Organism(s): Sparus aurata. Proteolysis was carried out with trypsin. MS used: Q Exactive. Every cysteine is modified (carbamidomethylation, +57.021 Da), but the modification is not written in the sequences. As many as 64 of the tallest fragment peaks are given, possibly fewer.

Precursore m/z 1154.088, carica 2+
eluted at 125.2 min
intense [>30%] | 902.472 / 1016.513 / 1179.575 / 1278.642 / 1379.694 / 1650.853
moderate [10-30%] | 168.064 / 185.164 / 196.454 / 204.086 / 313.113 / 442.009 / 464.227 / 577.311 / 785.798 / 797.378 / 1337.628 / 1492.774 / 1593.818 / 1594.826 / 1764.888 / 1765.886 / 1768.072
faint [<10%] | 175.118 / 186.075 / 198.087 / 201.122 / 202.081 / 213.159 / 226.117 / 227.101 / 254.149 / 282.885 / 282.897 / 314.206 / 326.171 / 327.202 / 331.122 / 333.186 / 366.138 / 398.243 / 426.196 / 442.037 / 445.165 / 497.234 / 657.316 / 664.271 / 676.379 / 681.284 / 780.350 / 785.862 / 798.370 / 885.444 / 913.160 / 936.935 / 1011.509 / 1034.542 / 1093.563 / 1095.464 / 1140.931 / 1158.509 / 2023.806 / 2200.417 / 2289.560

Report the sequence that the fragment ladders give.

The precursor has m/z 1154.088 and charge 2+, which gives a neutral mass of 2306.161 Da.

In the y series, reading runs from the C-terminus and begins at water plus a proton (19.018):
y1 175.118: +156.100 = R
y3 333.186: +158.068 = a gap that fits A + S, or G + T (order open)
y4 464.227: +131.041 = M
y5 577.311: +113.084 = L/I
y6 676.379: +99.068 = V
y8 902.472: +226.093 = a gap that fits E + P (order open)
y9 1016.513: +114.041 = N
y10 1179.575: +163.062 = Y
y11 1278.642: +99.067 = V
y12 1379.694: +101.052 = T
y13 1492.774: +113.080 = L/I
y14 1593.818: +101.044 = T
y15 1650.853: +57.035 = G
y16 1764.888: +114.035 = N
Step from the final y ion to the whole peptide (MH+): 542.28 = an unread stretch

b series, N-terminal end first, starting from the mass of a proton (1.007):
b2 213.159: +212.152 = a gap that fits L/I + V (order open)
b ion 327.202: +114.043 = tentatively N, or G + G
b ion 657.316: +330.114 = an unread stretch

b 327.202 plus y 1764.888 differs from the neutral mass plus two protons by 216.09 = a gap that fits D + T, or E + S (order open)

Result: <212.152><114.043><216.09>NGTLTVYN<226.093>VLM<158.068>R, incomplete where a mass is shown. Read L as L or I.

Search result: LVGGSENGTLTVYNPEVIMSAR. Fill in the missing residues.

212.152 = LV (calculated 212.152)
114.043 = GG (calculated 114.043)
216.09 = SE (calculated 216.075)
226.093 = PE (calculated 226.095)
158.068 = SA (calculated 158.069)
Whole peptide: calculated 2306.158 Da, measured 2306.161.

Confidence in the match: 0.99
Peak annotations:
y10	1179.575
y8	902.472
y12	1379.694
y9	1016.513
y11	1278.642
y15	1650.853
y13	1492.774
y5	577.311
y16 isotope	1765.886
a2	185.164
y4	464.227
y14 isotope	1594.826
y14	1593.818
y16	1764.888
b9-H2O	797.378
int(SEN-H2O)	313.113
b2	213.159
b11-H2O	1011.509
y1	175.118
y3	333.186
y6	676.379
b7	657.316
y8-NH3	885.444
int(TV)	201.122
int(SEN)	331.122
int(PEV)	326.171
int(GGS)	202.081
b4	327.202
int(PE)	227.101
int(LTV)	314.206